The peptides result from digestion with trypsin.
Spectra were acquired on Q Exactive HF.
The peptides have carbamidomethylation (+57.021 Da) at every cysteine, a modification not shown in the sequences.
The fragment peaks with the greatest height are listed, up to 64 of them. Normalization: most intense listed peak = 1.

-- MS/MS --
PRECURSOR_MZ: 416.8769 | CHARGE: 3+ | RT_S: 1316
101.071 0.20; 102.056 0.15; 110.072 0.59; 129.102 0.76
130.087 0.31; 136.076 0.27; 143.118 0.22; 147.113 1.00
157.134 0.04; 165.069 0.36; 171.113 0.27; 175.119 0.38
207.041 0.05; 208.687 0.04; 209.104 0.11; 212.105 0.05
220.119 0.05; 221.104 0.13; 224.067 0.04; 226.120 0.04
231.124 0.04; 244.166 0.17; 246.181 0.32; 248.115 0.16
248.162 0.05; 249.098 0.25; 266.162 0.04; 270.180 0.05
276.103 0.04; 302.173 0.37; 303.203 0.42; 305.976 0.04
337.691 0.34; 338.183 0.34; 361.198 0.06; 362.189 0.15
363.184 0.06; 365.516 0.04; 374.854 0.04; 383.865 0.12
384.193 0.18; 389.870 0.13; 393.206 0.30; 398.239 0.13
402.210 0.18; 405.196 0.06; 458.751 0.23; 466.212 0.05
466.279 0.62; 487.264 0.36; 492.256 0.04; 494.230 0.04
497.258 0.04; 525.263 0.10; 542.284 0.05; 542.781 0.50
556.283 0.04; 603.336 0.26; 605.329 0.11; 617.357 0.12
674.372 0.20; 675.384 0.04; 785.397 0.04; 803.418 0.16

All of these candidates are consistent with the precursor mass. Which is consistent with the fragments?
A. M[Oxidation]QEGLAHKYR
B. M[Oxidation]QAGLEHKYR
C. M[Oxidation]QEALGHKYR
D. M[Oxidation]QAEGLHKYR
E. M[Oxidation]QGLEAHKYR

Option: E; peptide: M[Oxidation]QGLEAHKYR.

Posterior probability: 0.99
Explained peaks:
* 101.071 = imm(Q)
* 102.056 = imm(E)
* 110.072 = imm(H)
* 136.076 = imm(Y)
* 143.118 = internal GL-CO
* 171.113 = internal GL
* 175.119 = y1
* 209.104 = internal AH
* 212.105 = b2-CH4SO
* 266.162 = internal HK
* 276.103 = b2
* 302.173 = y4(2+)
* 337.691 = y5(2+)
* 338.183 = y2
* 393.206 = y6-H2O(2+)
* 402.210 = y6(2+)
* 458.751 = y7(2+)
* 466.279 = y3
* 487.264 = y8(2+)
* 542.284 = y9-H2O(2+)
* 542.781 = y9-NH3(2+)
* 603.336 = y4
* 674.372 = y5
* 785.397 = y6-H2O
* 803.418 = y6